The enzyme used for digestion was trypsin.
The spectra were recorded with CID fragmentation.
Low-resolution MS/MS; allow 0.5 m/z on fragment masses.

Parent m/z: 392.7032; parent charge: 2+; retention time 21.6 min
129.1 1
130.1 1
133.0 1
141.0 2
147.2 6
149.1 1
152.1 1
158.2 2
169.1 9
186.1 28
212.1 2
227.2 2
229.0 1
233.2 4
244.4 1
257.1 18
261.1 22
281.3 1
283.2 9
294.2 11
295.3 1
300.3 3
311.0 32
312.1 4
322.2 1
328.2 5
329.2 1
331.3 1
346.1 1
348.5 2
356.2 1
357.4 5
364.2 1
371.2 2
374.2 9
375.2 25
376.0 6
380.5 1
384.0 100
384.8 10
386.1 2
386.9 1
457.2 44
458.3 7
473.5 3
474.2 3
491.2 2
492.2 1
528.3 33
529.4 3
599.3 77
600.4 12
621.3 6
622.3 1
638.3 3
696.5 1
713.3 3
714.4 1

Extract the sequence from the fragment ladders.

The uncharged mass of the precursor at m/z 392.7032 (2+) is 783.392 Da.

Here is the y series, read from the C-terminus and starting from water plus a proton (19.018):
y1 147.2: +128.2 = K/Q
y2 294.2: +147.0 = F
y3 457.2: +163.0 = Y
y4 528.3: +71.1 = A
y5 599.3: +71.0 = A
y6 713.3: +114.0 = N
What remains between the final y ion and the whole peptide (MH+)? 71.1 = A

b ladder, read from the N-terminal end, beginning with a proton (1.007):
b2 186.1: +185.1 = possibly A + N, or G + K/Q
b3 257.1: +71.0 = A
b4 328.2: +71.1 = A
b5 491.2: +163.0 = Y
b6 638.3: +147.1 = F
Last b ion to whole peptide (MH+, less water): 128.1 = K/Q

The sequence assigned to this spectrum is ANAAYFK, and its computed mass is 783.392 Da. These steps cannot tell K from Q.

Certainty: very high
Peak identities: y1 147.2, b2-NH3 169.1, b2 186.1, b3 257.1, y2 294.2, b4 328.2, y6^2 357.4, precursor-H2O^2 384.0, y3 457.2, y3+i 458.3, b5-NH3 474.2, b5 491.2, y4 528.3, y4+i 529.4, y5 599.3, y5+i 600.4, b6-NH3 621.3, b6-NH3+i 622.3, b6 638.3, y6 713.3, y6+i 714.4